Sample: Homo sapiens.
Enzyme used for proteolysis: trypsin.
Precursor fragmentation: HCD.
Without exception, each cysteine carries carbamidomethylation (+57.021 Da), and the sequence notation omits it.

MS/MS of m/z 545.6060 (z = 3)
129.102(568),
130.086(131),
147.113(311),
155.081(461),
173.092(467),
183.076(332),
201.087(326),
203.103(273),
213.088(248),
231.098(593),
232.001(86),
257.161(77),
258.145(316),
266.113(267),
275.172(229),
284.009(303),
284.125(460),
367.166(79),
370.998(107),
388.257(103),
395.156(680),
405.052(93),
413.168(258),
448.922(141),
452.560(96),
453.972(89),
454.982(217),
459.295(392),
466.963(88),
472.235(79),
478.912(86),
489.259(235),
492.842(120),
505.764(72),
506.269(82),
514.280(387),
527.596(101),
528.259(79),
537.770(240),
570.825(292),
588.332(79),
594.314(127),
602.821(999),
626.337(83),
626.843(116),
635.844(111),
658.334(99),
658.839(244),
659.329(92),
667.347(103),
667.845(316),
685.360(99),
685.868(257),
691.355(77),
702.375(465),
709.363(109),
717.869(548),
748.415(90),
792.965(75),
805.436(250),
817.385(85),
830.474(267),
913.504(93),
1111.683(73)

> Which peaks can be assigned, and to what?
y1 = 147.113, y2 = 275.172, y3 = 388.257, y4 = 459.295, y5 = 588.332, y6 = 702.375, y7 = 830.474, y8++ = 489.259, y10++ = 602.821, y11++ = 667.347, y12++ = 717.869, y12+++ = 478.912, b2 = 201.087, y1-H2O = 129.102, y1-NH3 = 130.086, y2-H2O = 257.161, y2-NH3 = 258.145, y6-NH3 = 685.360, y9-NH3++ = 537.770, y10-CH4SO++ = 570.825, y10-NH3++ = 594.314, y11-H2O++ = 658.334, y11-NH3++ = 658.839, y12-CH4SO++ = 685.868, y12-NH3++ = 709.363, b2-H2O = 183.076, b3-H2O = 284.125, b4-H2O = 413.168, a2 = 173.092, internal-TE-CO = 203.103, internal-TE-H2O = 213.088, internal-TE = 231.098

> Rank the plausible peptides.
* EATEINM(ox)KNEALQK (very high)